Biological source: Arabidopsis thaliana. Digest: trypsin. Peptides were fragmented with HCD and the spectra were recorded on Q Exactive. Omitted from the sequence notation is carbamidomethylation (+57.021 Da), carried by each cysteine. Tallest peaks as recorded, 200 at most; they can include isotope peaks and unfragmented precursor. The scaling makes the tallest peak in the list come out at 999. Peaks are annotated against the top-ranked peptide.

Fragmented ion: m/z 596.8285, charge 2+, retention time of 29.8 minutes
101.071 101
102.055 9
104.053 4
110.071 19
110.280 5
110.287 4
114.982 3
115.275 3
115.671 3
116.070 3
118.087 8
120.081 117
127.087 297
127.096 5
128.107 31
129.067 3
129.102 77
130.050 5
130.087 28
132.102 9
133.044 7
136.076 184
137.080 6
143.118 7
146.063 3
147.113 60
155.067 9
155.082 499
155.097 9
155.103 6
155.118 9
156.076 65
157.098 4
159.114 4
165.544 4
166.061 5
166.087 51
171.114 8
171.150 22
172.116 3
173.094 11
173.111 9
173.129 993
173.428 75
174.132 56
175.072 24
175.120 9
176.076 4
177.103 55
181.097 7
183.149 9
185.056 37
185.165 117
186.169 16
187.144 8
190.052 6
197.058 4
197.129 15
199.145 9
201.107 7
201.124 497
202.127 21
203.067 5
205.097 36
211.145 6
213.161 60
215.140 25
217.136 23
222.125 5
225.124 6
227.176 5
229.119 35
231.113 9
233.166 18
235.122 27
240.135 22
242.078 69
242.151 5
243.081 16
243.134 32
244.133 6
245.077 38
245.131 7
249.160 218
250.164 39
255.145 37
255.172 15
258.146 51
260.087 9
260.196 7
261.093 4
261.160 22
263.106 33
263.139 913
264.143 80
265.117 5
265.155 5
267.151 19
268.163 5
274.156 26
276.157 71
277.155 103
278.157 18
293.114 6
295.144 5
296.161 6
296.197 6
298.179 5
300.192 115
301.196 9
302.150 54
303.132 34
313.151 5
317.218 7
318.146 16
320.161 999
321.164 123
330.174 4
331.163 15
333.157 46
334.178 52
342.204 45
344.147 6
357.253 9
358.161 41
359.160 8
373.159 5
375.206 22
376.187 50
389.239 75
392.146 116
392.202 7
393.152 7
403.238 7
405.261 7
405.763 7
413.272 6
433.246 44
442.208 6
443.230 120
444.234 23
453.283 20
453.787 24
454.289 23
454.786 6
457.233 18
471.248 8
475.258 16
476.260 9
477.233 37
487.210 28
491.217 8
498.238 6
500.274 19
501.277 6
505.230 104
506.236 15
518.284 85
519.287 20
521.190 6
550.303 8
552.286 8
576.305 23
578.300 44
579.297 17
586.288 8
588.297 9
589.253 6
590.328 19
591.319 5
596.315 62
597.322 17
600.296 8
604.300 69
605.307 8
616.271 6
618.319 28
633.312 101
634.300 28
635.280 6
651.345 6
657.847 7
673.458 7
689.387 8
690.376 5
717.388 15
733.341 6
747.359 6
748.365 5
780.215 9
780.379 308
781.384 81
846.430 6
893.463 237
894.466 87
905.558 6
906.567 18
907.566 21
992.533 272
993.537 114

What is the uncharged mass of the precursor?
Neutral mass: 1191.642 Da; formula: (m/z − 1.00728) × 2.

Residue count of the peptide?
A total of 10 residues.

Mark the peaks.
173.129 -> a(2) | 201.124 -> b(2) | 780.379 -> y(6) | 992.533 -> y(8) | 893.463 -> y(7) | 120.081 -> immonium F | 392.146 -> internal FDE | 300.192 -> b(3) | 993.537 -> y(8) 13C | 505.230 -> internal LFDE | 633.312 -> y(5) | 894.466 -> y(7) 13C | 518.284 -> y(4) | 781.384 -> y(6) 13C | 129.102 -> y(1)-18 | 389.239 -> y(3) | 276.157 -> y(2) | 147.113 -> y(1) | 174.132 -> a(2) 13C | 258.146 -> y(2)-18 | 376.187 -> internal LFD | 358.161 -> internal DEI | 130.087 -> y(1)-17 | 202.127 -> b(2) 13C | 519.287 -> y(4) 13C | 500.274 -> y(4)-18 | 475.258 -> internal VLFD | 506.236 -> internal LFDE 13C | 102.055 -> immonium E | 301.196 -> b(3) 13C | 476.260 -> internal VLFD 13C | 393.152 -> internal FDE 13C | 413.272 -> b(4) | 501.277 -> y(4)-18 13C

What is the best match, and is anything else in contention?
TVVLFDEIEK
Chance of being right: 99%